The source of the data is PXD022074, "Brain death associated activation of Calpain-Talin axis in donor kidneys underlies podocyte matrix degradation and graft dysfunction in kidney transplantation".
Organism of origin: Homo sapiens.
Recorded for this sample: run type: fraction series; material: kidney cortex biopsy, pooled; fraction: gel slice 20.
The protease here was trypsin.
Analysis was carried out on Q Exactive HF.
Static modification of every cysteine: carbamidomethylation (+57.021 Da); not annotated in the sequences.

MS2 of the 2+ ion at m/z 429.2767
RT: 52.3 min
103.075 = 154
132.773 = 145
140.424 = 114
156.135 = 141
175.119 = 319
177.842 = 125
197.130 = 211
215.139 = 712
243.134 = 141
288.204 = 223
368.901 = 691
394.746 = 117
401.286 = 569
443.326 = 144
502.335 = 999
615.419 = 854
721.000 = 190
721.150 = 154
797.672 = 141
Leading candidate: ELLTLIR 0.99
Modified residues: none; Explained intensity: 62%; Bond coverage: 5 of 6; Residues the ladder does not order: E1-L2
Fragment matches: 502.335 y4+, 615.419 y5+, 215.139 a2+, 401.286 y3+, 175.119 y1+, 288.204 y2+, 243.134 b2+